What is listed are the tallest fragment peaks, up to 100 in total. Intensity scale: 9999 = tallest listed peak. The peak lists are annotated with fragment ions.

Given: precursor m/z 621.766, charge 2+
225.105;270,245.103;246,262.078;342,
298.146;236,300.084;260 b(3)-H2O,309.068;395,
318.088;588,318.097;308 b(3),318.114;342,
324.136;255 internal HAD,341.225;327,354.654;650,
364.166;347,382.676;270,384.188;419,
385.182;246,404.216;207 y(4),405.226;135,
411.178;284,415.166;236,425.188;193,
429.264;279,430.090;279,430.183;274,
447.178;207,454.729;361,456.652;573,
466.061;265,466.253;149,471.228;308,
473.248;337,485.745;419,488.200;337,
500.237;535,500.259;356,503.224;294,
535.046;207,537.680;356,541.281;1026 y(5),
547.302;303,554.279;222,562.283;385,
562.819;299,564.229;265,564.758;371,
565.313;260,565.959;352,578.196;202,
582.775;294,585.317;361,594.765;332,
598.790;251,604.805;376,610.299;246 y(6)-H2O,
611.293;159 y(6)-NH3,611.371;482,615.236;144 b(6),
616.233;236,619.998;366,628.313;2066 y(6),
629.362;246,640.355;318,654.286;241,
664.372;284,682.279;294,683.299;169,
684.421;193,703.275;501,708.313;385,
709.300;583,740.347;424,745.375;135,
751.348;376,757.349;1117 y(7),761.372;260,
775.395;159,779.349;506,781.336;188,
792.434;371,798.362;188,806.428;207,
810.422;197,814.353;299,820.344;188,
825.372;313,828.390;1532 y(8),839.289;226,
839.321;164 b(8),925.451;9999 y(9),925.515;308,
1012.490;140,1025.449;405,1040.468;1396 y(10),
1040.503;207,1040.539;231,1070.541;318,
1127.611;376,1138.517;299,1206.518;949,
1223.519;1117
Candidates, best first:
1. DSDPAESHADAK (0.99)
Elemental formula: C49H75N15O23
Calculated mass: 1241.5160 Da
Backbone bonds with an ion: 7 of 11
Order not fixed by the main ion series: D1-S2, A9-K12

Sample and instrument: The sample was taken from Arabidopsis thaliana. Proteins were proteolysed with trypsin. Acquisition details: instrument timsTOF Pro, fragmentation CID.